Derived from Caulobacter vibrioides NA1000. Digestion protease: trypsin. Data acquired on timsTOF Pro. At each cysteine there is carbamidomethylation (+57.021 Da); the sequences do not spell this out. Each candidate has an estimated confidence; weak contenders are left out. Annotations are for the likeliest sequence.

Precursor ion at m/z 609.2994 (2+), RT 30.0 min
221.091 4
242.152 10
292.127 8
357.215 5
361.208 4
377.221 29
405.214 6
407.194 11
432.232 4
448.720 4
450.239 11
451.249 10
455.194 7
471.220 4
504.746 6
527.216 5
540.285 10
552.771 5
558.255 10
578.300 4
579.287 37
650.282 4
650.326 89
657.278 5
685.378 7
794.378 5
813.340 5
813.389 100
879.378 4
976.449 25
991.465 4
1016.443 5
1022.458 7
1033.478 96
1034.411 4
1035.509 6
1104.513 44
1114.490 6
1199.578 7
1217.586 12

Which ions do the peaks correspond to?
| m/z | ion |
|---|---|
| 450.24 | y3+ |
| 579.29 | y4+ |
| 650.33 | y5+ |
| 813.39 | y6+ |
| 407.19 | y6++ |
| 976.45 | y7+ |
| 1033.48 | y8+ |
| 1104.51 | y9+ |
| 242.15 | b3+ |
| 405.21 | b4+ |
| 432.23 | y3-H2O+ |
| 1016.44 | y8-NH3+ |
| 377.22 | a4+ |
| 221.09 | int GY |
| 292.13 | int AGY |
| 455.19 | int AGYY |
| 527.22 | int YYAE |

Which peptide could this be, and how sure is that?
LAGYYAEFQR
Reliability: almost certain